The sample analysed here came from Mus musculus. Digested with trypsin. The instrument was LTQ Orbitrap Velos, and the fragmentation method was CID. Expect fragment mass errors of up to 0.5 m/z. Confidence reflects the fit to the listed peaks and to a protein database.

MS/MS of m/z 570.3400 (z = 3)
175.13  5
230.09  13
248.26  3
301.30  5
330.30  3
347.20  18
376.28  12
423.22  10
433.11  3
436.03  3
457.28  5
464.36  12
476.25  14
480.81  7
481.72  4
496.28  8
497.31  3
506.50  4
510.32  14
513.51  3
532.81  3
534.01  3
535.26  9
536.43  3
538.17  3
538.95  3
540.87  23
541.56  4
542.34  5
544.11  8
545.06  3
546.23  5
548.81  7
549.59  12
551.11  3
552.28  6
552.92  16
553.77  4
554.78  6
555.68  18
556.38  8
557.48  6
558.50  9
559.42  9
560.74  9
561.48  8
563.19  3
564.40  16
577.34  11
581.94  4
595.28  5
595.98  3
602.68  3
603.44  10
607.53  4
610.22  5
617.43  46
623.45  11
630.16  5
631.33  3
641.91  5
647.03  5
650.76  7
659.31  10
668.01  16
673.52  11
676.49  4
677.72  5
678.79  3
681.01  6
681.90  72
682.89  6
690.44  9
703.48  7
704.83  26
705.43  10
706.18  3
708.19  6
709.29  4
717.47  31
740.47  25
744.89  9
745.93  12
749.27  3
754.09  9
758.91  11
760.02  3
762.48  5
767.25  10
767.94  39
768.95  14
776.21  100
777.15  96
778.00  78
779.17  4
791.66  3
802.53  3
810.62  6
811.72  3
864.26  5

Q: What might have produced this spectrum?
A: (tmt)-AYLLGK(tmt)EEATR
P(correct): 99%
Alternative assignments: none in contention

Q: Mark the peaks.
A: 681.90 [b8^2+], 617.43 [b7^2+], 767.94 [b10^2+], 717.47 [b9^2+], 704.83 [y10^2+], 347.20 [y3], 552.92 [b6^2+], 564.40 [precursor-H2O^3+], 476.25 [y4], 510.32 [y7^2+], 464.36 [b2], 623.45 [y9^2+], 577.34 [b3], 690.44 [b4], 175.13 [y1], 301.30 [b1]